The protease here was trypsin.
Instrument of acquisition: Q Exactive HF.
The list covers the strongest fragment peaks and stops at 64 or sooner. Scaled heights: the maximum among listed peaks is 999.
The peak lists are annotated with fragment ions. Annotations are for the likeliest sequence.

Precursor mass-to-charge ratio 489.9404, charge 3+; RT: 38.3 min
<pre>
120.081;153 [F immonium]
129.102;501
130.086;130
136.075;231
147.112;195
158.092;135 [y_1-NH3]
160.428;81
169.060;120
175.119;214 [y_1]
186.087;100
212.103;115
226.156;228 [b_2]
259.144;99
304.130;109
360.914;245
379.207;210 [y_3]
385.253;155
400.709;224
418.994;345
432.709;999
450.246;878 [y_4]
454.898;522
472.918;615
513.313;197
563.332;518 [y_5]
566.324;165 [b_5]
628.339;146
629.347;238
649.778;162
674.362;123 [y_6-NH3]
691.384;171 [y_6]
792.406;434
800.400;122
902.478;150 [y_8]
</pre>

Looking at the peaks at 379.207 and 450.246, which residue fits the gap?
The spacing of 71.039 matches alanine (A), whose residue mass is 71.037.

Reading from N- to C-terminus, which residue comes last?
Arginine, symbol R.

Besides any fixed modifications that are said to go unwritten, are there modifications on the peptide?
No reportable modification.

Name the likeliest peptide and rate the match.
KPKPDPNQLAFGR
Chance of being right: 0.99